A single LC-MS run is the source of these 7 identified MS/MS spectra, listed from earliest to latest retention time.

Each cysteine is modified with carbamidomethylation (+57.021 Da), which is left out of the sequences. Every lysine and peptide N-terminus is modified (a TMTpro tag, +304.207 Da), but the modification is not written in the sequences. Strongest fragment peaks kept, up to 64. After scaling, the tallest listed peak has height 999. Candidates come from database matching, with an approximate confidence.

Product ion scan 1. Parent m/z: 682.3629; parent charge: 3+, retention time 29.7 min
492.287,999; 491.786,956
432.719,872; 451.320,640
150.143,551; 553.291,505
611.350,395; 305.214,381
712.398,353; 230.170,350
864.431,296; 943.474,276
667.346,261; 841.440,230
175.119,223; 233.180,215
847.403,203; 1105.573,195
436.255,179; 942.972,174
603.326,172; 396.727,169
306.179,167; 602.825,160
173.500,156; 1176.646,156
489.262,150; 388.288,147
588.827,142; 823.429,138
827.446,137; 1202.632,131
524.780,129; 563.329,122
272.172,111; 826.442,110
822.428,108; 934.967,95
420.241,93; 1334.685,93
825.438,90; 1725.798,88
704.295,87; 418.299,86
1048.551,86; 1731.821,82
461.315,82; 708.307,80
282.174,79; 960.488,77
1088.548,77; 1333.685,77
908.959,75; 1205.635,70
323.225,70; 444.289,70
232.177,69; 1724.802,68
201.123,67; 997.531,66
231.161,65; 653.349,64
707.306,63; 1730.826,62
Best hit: RQCDLAGVETCK (99%)
Monoisotopic mass: 2044.0691 Da | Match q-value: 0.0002 | Measured neutral mass: 2044.067 Da
Assigned peaks:
492.287,999 unassigned; 491.786,956 unassigned
432.719,872 b4++; 451.320,640 y1
150.143,551 unassigned; 553.291,505 b7++
611.350,395 y2; 305.214,381 whole tag
712.398,353 y3; 230.170,350 unassigned
864.431,296 b4; 943.474,276 unassigned
667.346,261 b9++; 841.440,230 y4
175.119,223 unassigned; 233.180,215 unassigned
847.403,203 b4-NH3; 1105.573,195 b7
436.255,179 unassigned; 942.972,174 unassigned
603.326,172 b8++ isotope; 396.727,169 unassigned
306.179,167 y2++; 602.825,160 b8++
173.500,156 unassigned; 1176.646,156 unassigned
489.262,150 b5++; 388.288,147 unassigned
588.827,142 unassigned; 823.429,138 y4-H2O
827.446,137 unassigned; 1202.632,131 unassigned
524.780,129 b6++; 563.329,122 unassigned
272.172,111 unassigned; 826.442,110 unassigned
822.428,108 unassigned; 934.967,95 unassigned
420.241,93 unassigned; 1334.685,93 b9 isotope
825.438,90 unassigned; 1725.798,88 unassigned
704.295,87 unassigned; 418.299,86 unassigned
1048.551,86 b6; 1731.821,82 unassigned
461.315,82 b1; 708.307,80 unassigned
282.174,79 unassigned; 960.488,77 b5-NH3
1088.548,77 b7-NH3; 1333.685,77 b9
908.959,75 unassigned; 1205.635,70 unassigned
323.225,70 unassigned; 444.289,70 unassigned
232.177,69 unassigned; 1724.802,68 unassigned
201.123,67 unassigned; 997.531,66 y6
231.161,65 b1++; 653.349,64 unassigned
707.306,63 unassigned; 1730.826,62 unassigned

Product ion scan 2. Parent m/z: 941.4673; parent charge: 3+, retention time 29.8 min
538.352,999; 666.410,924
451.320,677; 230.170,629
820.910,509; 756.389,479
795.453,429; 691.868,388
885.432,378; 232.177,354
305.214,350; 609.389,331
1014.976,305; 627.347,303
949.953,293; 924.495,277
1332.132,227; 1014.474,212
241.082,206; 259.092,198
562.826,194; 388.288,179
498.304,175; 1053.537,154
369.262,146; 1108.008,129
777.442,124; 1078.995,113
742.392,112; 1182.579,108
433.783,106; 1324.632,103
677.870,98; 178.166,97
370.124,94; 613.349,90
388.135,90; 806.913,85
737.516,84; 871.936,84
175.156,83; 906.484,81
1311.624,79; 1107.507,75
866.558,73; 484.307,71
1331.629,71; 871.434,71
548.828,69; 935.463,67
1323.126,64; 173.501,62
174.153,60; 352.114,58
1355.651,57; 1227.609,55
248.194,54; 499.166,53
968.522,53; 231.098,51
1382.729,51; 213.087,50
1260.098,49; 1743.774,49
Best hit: KEEEEEEEEEEEGASK (99%)
Monoisotopic mass: 2821.3811 Da | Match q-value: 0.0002 | Measured neutral mass: 2821.380 Da
Assigned peaks:
538.352,999 y2; 666.410,924 y4
451.320,677 y1; 230.170,629 unassigned
820.910,509 b8++; 756.389,479 b7++
795.453,429 y5; 691.868,388 b6++
885.432,378 b9++; 232.177,354 unassigned
305.214,350 whole tag; 609.389,331 y3
1014.976,305 b11++ isotope; 627.347,303 b5++
949.953,293 b10++; 924.495,277 y6
1332.132,227 unassigned; 1014.474,212 b11++
241.082,206 internal EE-H2O; 259.092,198 internal EE
562.826,194 b4++; 388.288,179 unassigned
498.304,175 b3++; 1053.537,154 y7
369.262,146 b1++; 1108.008,129 b13++ isotope
777.442,124 y5-H2O; 1078.995,113 b12++
742.392,112 unassigned; 1182.579,108 y8
433.783,106 b2++; 1324.632,103 unassigned
677.870,98 unassigned; 178.166,97 unassigned
370.124,94 internal EEE-H2O; 613.349,90 unassigned
388.135,90 internal EEE; 806.913,85 unassigned
737.516,84 b1; 871.936,84 unassigned
175.156,83 unassigned; 906.484,81 y6-H2O
1311.624,79 y9; 1107.507,75 b13++
866.558,73 b2; 484.307,71 unassigned
1331.629,71 unassigned; 871.434,71 unassigned
548.828,69 unassigned; 935.463,67 parent-H2O+++
1323.126,64 unassigned; 173.501,62 unassigned
174.153,60 unassigned; 352.114,58 unassigned
1355.651,57 unassigned; 1227.609,55 unassigned
248.194,54 unassigned; 499.166,53 unassigned
968.522,53 unassigned; 231.098,51 internal EE-CO
1382.729,51 b6; 213.087,50 unassigned
1260.098,49 unassigned; 1743.774,49 unassigned

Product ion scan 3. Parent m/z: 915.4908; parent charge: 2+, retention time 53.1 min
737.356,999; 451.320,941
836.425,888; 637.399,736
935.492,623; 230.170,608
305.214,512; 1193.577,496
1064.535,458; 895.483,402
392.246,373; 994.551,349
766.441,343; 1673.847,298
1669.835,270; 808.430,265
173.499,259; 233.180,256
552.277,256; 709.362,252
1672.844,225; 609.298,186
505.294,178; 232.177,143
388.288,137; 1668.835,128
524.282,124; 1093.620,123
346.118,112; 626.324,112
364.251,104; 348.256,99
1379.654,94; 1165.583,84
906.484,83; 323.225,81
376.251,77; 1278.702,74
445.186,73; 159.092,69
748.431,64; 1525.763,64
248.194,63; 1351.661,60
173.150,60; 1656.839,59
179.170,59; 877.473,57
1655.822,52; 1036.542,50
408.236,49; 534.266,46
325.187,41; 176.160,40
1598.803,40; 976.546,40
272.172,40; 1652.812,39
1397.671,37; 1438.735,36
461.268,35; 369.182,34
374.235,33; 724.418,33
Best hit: SCGQVVEEWK (99%)
Monoisotopic mass: 1828.9639 Da | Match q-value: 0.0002 | Measured neutral mass: 1828.967 Da
Assigned peaks:
737.356,999 b4; 451.320,941 y1
836.425,888 b5; 637.399,736 y2
935.492,623 b6; 230.170,608 unassigned
305.214,512 whole tag; 1193.577,496 b8
1064.535,458 b7; 895.483,402 y4
392.246,373 b1; 994.551,349 y5
766.441,343 y3; 1673.847,298 unassigned
1669.835,270 unassigned; 808.430,265 a5
173.499,259 unassigned; 233.180,256 unassigned
552.277,256 b2; 709.362,252 a4
1672.844,225 unassigned; 609.298,186 b3
505.294,178 unassigned; 232.177,143 unassigned
388.288,137 unassigned; 1668.835,128 unassigned
524.282,124 a2; 1093.620,123 y6
346.118,112 internal CGQ; 626.324,112 unassigned
364.251,104 a1; 348.256,99 unassigned
1379.654,94 b9; 1165.583,84 a8
906.484,83 parent-H2O++; 323.225,81 unassigned
376.251,77 unassigned; 1278.702,74 y8
445.186,73 internal CGQV; 159.092,69 immonium W
748.431,64 y3-H2O; 1525.763,64 unassigned
248.194,63 unassigned; 1351.661,60 a9
173.150,60 unassigned; 1656.839,59 unassigned
179.170,59 unassigned; 877.473,57 y4-H2O
1655.822,52 unassigned; 1036.542,50 a7
408.236,49 unassigned; 534.266,46 b2-H2O
325.187,41 unassigned; 176.160,40 unassigned
1598.803,40 unassigned; 976.546,40 y5-H2O
272.172,40 unassigned; 1652.812,39 unassigned
1397.671,37 unassigned; 1438.735,36 y9
461.268,35 unassigned; 369.182,34 unassigned
374.235,33 unassigned; 724.418,33 unassigned

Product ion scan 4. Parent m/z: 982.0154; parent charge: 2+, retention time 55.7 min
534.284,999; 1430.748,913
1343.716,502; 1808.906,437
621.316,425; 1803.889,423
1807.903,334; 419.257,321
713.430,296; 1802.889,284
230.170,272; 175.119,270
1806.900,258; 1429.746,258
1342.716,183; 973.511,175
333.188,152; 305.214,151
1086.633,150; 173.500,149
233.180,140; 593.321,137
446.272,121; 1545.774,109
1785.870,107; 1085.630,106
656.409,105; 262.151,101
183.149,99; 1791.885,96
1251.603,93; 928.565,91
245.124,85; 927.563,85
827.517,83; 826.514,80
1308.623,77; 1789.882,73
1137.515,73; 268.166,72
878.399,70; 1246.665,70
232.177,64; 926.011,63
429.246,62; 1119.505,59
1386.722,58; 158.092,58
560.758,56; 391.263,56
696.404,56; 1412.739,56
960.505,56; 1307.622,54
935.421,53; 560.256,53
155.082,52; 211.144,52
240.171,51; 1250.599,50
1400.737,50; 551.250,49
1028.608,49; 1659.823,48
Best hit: NDSPCGTTIGPILASR (99%)
Monoisotopic mass: 1962.0165 Da | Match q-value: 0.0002 | Measured neutral mass: 1962.016 Da
Assigned peaks:
534.284,999 b2; 1430.748,913 unassigned
1343.716,502 unassigned; 1808.906,437 unassigned
621.316,425 b3; 1803.889,423 unassigned
1807.903,334 unassigned; 419.257,321 b1
713.430,296 y7; 1802.889,284 unassigned
230.170,272 unassigned; 175.119,270 y1
1806.900,258 unassigned; 1429.746,258 y14
1342.716,183 y13; 973.511,175 parent-NH3++
333.188,152 y3; 305.214,151 whole tag
1086.633,150 unassigned; 173.500,149 unassigned
233.180,140 unassigned; 593.321,137 a3
446.272,121 y4; 1545.774,109 unassigned
1785.870,107 unassigned; 1085.630,106 y11
656.409,105 y6; 262.151,101 y2
183.149,99 internal PI-CO; 1791.885,96 unassigned
1251.603,93 unassigned; 928.565,91 y9 isotope
245.124,85 y2-NH3; 927.563,85 y9
827.517,83 y8 isotope; 826.514,80 y8
1308.623,77 b10 isotope; 1789.882,73 unassigned
1137.515,73 b8; 268.166,72 internal IGP
878.399,70 b5; 1246.665,70 unassigned
232.177,64 unassigned; 926.011,63 unassigned
429.246,62 y4-NH3; 1119.505,59 b8-H2O
1386.722,58 unassigned; 158.092,58 y1-NH3
560.758,56 unassigned; 391.263,56 a1
696.404,56 y7-NH3; 1412.739,56 unassigned
960.505,56 unassigned; 1307.622,54 b10
935.421,53 b6; 560.256,53 unassigned
155.082,52 internal GP; 211.144,52 internal PI
240.171,51 unassigned; 1250.599,50 b9
1400.737,50 unassigned; 551.250,49 unassigned
1028.608,49 y10; 1659.823,48 unassigned

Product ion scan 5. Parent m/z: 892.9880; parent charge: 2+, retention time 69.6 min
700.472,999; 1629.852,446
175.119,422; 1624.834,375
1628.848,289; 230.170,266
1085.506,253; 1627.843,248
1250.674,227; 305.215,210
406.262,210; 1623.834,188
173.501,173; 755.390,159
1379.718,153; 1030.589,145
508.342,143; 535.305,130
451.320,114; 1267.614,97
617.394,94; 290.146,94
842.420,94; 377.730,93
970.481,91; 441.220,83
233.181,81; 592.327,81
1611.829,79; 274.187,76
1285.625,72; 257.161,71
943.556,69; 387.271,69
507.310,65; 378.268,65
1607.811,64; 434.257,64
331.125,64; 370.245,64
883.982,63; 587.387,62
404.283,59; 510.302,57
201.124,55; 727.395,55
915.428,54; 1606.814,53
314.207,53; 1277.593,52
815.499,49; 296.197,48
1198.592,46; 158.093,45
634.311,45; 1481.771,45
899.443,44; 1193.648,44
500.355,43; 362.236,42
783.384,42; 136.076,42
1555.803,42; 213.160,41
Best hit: TEGYSGADISIIVR (99%)
Monoisotopic mass: 1783.9641 Da | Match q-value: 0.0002 | Measured neutral mass: 1783.961 Da
Assigned peaks:
700.472,999 y6; 1629.852,446 unassigned
175.119,422 y1; 1624.834,375 unassigned
1628.848,289 unassigned; 230.170,266 unassigned
1085.506,253 b8; 1627.843,248 unassigned
1250.674,227 y12; 305.215,210 whole tag
406.262,210 b1; 1623.834,188 unassigned
173.501,173 unassigned; 755.390,159 b4
1379.718,153 y13; 1030.589,145 y10
508.342,143 unassigned; 535.305,130 b2
451.320,114 unassigned; 1267.614,97 b10-H2O
617.394,94 unassigned; 290.146,94 unassigned
842.420,94 b5; 377.730,93 unassigned
970.481,91 b7; 441.220,83 unassigned
233.181,81 unassigned; 592.327,81 b3
1611.829,79 unassigned; 274.187,76 y2
1285.625,72 b10; 257.161,71 y2-NH3
943.556,69 y9; 387.271,69 y3
507.310,65 a2; 378.268,65 a1
1607.811,64 unassigned; 434.257,64 unassigned
331.125,64 internal SGAD; 370.245,64 y3-NH3
883.982,63 parent-H2O++; 587.387,62 y5
404.283,59 unassigned; 510.302,57 unassigned
201.124,55 internal IS; 727.395,55 a4
915.428,54 unassigned; 1606.814,53 unassigned
314.207,53 internal ISI; 1277.593,52 unassigned
815.499,49 y7; 296.197,48 internal ISI-H2O
1198.592,46 b9; 158.093,45 y1-NH3
634.311,45 unassigned; 1481.771,45 unassigned
899.443,44 b6; 1193.648,44 y11
500.355,43 y4; 362.236,42 unassigned
783.384,42 unassigned; 136.076,42 immonium Y
1555.803,42 unassigned; 213.160,41 internal IV

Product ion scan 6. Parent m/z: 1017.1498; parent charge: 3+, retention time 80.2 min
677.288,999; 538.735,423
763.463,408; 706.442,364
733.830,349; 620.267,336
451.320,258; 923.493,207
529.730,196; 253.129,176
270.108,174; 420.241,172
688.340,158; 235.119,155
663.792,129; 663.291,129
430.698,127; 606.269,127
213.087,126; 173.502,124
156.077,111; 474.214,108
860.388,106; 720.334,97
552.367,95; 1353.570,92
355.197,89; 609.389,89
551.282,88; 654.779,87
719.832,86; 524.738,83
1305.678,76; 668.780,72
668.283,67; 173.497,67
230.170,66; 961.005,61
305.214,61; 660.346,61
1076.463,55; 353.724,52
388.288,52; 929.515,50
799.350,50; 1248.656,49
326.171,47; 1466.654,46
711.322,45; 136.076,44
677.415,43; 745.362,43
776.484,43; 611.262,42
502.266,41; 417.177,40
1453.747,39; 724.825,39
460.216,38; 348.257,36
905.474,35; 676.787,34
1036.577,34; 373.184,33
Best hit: DMHGDSEYNIMFGPDICGPGTK (99%)
Monoisotopic mass: 3048.4277 Da | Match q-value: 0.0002 | Measured neutral mass: 3048.428 Da
Assigned peaks:
677.288,999 b9++; 538.735,423 b7++
763.463,408 y5; 706.442,364 y4
733.830,349 b10++; 620.267,336 b8++
451.320,258 y1; 923.493,207 y6
529.730,196 b7-H2O++; 253.129,176 unassigned
270.108,174 internal GPD; 420.241,172 b1
688.340,158 b3; 235.119,155 unassigned
663.792,129 unassigned; 663.291,129 unassigned
430.698,127 b5++; 606.269,127 unassigned
213.087,126 internal PD; 173.502,124 unassigned
156.077,111 unassigned; 474.214,108 b6++
860.388,106 b5; 720.334,97 unassigned
552.367,95 y2; 1353.570,92 b9
355.197,89 unassigned; 609.389,89 y3
551.282,88 b2; 654.779,87 unassigned
719.832,86 unassigned; 524.738,83 unassigned
1305.678,76 y10; 668.780,72 b9-NH3++
668.283,67 b9-H2O++; 173.497,67 unassigned
230.170,66 unassigned; 961.005,61 unassigned
305.214,61 whole tag; 660.346,61 a3
1076.463,55 b7; 353.724,52 y4++
388.288,52 unassigned; 929.515,50 unassigned
799.350,50 b11++; 1248.656,49 y9
326.171,47 internal PDI; 1466.654,46 b10
711.322,45 unassigned; 136.076,44 immonium Y
677.415,43 unassigned; 745.362,43 b4
776.484,43 unassigned; 611.262,42 b8-H2O++
502.266,41 unassigned; 417.177,40 internal FGPD
1453.747,39 unassigned; 724.825,39 b10-H2O++
460.216,38 unassigned; 348.257,36 unassigned
905.474,35 y6-H2O; 676.787,34 unassigned
1036.577,34 y7; 373.184,33 b4++

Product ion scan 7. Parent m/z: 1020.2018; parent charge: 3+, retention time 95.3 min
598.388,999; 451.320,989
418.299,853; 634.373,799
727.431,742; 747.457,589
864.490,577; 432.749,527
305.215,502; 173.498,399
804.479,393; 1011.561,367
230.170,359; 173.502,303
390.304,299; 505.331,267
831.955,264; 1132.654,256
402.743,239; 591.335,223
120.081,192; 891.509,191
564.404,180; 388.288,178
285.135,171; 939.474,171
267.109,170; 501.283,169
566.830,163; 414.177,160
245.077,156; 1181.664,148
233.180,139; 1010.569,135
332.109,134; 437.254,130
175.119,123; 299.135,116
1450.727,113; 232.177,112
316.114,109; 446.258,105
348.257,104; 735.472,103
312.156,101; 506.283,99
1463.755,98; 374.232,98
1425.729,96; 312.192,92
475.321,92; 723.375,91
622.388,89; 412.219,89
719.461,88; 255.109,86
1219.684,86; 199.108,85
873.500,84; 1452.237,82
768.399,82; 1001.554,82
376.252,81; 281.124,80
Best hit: ISELGSQLSDEAVEDGLFHEFK (99%)
Monoisotopic mass: 3057.5792 Da | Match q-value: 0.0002 | Measured neutral mass: 3057.584 Da
Assigned peaks:
598.388,999 y2; 451.320,989 y1
418.299,853 b1; 634.373,799 b3
727.431,742 y3; 747.457,589 b4
864.490,577 y4; 432.749,527 y4++
305.215,502 whole tag; 173.498,399 unassigned
804.479,393 b5; 1011.561,367 y5
230.170,359 unassigned; 173.502,303 unassigned
390.304,299 a1; 505.331,267 b2
831.955,264 unassigned; 1132.654,256 b8
402.743,239 unassigned; 591.335,223 y7++
120.081,192 immonium F; 891.509,191 b6
564.404,180 unassigned; 388.288,178 unassigned
285.135,171 internal FH; 939.474,171 unassigned
267.109,170 internal HE; 501.283,169 unassigned
566.830,163 unassigned; 414.177,160 internal FHE
245.077,156 internal DE; 1181.664,148 y7
233.180,139 unassigned; 1010.569,135 unassigned
332.109,134 internal SDE; 437.254,130 unassigned
175.119,123 unassigned; 299.135,116 unassigned
1450.727,113 unassigned; 232.177,112 unassigned
316.114,109 internal DEA; 446.258,105 unassigned
348.257,104 unassigned; 735.472,103 unassigned
312.156,101 unassigned; 506.283,99 y5++
1463.755,98 b11; 374.232,98 unassigned
1425.729,96 y9; 312.192,92 unassigned
475.321,92 unassigned; 723.375,91 unassigned
622.388,89 unassigned; 412.219,89 unassigned
719.461,88 a4; 255.109,86 unassigned
1219.684,86 b9; 199.108,85 unassigned
873.500,84 b6-H2O; 1452.237,82 unassigned
768.399,82 unassigned; 1001.554,82 b7-H2O
376.252,81 unassigned; 281.124,80 unassigned

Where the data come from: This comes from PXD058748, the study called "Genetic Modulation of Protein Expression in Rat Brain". Organism of origin: Rattus norvegicus. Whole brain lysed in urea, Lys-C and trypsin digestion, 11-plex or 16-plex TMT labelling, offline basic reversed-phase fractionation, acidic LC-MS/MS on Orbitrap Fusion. The sample: material: whole brain. Enzyme: trypsin. Setup: Orbitrap Fusion, HCD.